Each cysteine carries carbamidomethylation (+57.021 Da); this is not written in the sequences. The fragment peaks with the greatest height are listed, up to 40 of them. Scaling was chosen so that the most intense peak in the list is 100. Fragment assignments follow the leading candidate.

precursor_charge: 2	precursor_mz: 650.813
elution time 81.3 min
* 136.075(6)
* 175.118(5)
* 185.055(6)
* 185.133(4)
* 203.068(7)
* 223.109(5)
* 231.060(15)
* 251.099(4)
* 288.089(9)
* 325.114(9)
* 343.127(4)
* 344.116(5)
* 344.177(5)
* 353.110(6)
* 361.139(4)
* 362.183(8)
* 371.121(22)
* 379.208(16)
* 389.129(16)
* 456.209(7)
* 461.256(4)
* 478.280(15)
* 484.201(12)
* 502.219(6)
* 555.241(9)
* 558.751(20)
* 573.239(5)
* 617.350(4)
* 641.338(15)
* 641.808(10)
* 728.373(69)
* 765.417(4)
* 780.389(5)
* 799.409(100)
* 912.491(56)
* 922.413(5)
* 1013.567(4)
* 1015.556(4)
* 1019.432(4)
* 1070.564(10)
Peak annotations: 136.075 (Y immonium), 175.118 (y1), 203.068 (a2), 231.060 (b2), 362.183 (y3-17), 371.121 (b4-18), 379.208 (y3), 389.129 (b4), 461.256 (y4-17), 478.280 (y4), 484.201 (b5-18), 502.219 (b5), 555.241 (b6-18), 641.338 (y5), 641.808 (precursor-18^2), 728.373 (y6), 799.409 (y7), 912.491 (y8), 922.413 (b9), 1070.564 (y10)
Ranking:
1. DDGTLASYVGFR - 0.99
Modified residues: none
Matched intensity: 78%
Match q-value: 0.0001

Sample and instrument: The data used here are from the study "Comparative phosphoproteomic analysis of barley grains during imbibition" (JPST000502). The sample: organism: Hordeum vulgare; strain: Golden Promise; material: embryo; extract: phosphopeptide enrichment (HAMMOC, titania). Proteins were digested with trypsin. The data come from TripleTOF 5600.